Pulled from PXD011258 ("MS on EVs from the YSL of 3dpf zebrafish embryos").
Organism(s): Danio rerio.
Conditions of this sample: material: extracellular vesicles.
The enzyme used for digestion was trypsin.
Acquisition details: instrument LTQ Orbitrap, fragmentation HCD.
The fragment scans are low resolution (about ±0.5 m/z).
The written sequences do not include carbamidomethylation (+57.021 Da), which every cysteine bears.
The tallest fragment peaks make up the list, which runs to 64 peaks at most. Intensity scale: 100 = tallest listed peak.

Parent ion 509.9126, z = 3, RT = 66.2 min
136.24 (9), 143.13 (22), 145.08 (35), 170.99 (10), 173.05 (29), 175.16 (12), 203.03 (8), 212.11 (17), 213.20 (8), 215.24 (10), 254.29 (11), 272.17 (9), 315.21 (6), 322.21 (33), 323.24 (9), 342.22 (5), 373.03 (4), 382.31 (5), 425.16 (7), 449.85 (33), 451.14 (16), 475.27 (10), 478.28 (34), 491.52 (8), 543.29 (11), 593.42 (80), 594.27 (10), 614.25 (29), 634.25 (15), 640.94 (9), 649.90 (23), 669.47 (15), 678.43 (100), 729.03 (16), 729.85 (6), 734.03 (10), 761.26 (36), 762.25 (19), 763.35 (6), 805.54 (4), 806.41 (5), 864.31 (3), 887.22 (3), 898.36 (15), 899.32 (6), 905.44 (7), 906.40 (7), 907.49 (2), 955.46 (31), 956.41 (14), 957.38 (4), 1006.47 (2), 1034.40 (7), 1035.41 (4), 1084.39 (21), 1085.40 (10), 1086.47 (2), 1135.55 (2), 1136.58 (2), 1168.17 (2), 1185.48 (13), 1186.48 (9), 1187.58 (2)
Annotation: 678.43 (y11++); 593.42 (y9++); 761.26 (y5); 145.08 (a2); 478.28 (y7++); 449.85 (y6++); 322.21 (y2); 955.46 (y7); 173.05 (b2); 614.25 (y4); 649.90 (y10++); 1084.39 (y8); 762.25 (y5 iso1); 212.11 (b3-H2O); 729.03 (y12++); 451.14 (y3); 669.47 (y11-H2O++); 898.36 (y6); 956.41 (y7 iso1); 1185.48 (y9); 175.16 (y1); 1085.40 (y8 iso1); 1186.48 (y9 iso1); 640.94 (y10-H2O++); 315.21 (a4); 899.32 (y6 iso1)
Assignment: ATGLTEGHFYEFR
Estimated confidence: 0.99
Molecular formula: C70H98N18O21
Theoretical neutral mass: 1526.7154 Da
Mass error: +0.4 ppm
Matched intensity: 72%
Cleavages seen: 12 of 12
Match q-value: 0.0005
Protein: Titin isoform X1 (ttn.2, A0AC58GHF7)
Position in protein: 23661-23673
Neutral mass: 1526.716 Da